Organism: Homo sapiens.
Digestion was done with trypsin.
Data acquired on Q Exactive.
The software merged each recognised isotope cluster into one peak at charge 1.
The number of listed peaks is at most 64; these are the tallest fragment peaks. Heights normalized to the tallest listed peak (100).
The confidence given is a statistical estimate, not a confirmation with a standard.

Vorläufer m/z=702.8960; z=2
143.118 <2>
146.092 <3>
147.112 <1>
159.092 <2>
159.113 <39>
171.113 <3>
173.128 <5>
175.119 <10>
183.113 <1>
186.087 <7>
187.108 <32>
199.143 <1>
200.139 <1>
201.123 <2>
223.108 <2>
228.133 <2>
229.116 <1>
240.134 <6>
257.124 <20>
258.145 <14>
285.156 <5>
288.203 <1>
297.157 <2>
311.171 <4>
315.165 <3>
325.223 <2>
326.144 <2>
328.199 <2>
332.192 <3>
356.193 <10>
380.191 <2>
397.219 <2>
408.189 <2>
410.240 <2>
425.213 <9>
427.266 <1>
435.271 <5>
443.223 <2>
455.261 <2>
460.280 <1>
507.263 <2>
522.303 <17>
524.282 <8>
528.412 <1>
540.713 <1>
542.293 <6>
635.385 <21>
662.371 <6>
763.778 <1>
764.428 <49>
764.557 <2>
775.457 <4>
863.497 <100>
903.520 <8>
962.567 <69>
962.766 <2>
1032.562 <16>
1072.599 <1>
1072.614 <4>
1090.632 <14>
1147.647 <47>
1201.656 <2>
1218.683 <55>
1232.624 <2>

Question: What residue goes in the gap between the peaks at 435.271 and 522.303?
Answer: A difference of 87.032 is observed; it matches serine (S), residue mass 87.032.

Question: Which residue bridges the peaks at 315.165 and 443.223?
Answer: A difference of 128.058 is observed; it matches glutamine (Q), residue mass 128.059.

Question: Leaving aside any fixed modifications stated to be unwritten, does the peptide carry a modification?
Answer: No, nothing to report.

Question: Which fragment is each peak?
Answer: y1 175.119 | y2 288.203 | y3 435.271 | y4 522.303 | y5 635.385 | y6 764.428 | y7 863.497 | y8 962.567 | y9 1090.632 | y10 1147.647 | y11 1218.683 | b2 187.108 | b3 258.145 | b4 315.165 | b5 443.223 | b6 542.293 | y9-18 1072.614 | y11-17 1201.656 | b3-18 240.134 | b4-18 297.157 | b5-18 425.213 | b6-18 524.282 | a2 159.113 | int(VA-28) 143.118 | int(VA) 171.113 | int(LS-28) 173.128 | int(LS-18) 183.113 | int(GQ) 186.087 | int(VV) 199.143 | int(QV-28) 200.139 | int(LS) 201.123 | int(QV) 228.133 | int(VE) 229.116 | int(AGQ) 257.124 | int(GQV) 285.156 | int(VAGQ) 356.193

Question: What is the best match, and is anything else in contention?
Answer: SVAGQVVELSFIR
Match confidence: almost certain
Lower-ranked matches: none

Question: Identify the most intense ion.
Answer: m/z 863.497 corresponds to y7, i.e. the last 7 residues (VELSFIR), charge 1+.